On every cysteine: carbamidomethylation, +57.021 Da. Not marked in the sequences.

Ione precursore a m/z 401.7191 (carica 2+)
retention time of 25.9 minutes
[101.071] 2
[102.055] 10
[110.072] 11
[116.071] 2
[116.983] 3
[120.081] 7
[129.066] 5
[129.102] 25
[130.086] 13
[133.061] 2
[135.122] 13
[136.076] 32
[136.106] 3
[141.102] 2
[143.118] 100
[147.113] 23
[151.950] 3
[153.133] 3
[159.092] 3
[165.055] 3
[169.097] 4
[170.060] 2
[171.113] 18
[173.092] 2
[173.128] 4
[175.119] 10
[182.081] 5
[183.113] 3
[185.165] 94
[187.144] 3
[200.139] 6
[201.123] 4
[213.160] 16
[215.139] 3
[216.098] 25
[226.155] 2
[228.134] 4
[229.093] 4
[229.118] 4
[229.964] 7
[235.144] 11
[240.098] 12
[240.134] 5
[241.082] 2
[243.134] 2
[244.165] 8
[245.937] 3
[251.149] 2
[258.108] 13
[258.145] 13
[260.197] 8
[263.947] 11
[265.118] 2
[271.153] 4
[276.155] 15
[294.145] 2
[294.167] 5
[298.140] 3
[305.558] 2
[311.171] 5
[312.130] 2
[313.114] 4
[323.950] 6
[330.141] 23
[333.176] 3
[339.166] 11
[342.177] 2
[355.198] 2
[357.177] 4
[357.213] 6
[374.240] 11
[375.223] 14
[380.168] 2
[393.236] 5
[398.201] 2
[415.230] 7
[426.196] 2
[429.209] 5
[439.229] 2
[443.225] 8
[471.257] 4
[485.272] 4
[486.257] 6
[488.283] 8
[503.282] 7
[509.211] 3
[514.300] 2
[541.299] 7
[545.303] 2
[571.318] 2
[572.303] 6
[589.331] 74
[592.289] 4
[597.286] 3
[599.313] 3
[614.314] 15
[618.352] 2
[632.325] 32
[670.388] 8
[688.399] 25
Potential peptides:
#1 GLEQVEK [0.85]
Modifications: none
Formula: C34H59N9O13
Monoisotopic mass: 801.4232 Da
Mass error: +0.5 ppm
Intensity explained: 33%
Neutral mass: 801.424 Da
Assignments: 147.113: y(1) | 276.155: y(2) | 375.223: y(3) | 503.282: y(4) | 632.325: y(5) | 171.113: b(2) | 129.102: y(1)-H2O | 130.086: y(1)-NH3 | 258.145: y(2)-H2O | 357.213: y(3)-H2O | 485.272: y(4)-H2O | 486.257: y(4)-NH3 | 614.314: y(5)-H2O | 143.118: a(2) | 339.166: int. EQV-H2O | 357.177: int. EQV | 101.071: immonium Q | 102.055: immonium E

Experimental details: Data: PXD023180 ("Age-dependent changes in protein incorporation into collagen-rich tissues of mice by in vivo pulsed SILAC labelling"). The sample was obtained from Mus musculus. Proteolysis was carried out with trypsin. Peptides were fragmented with HCD.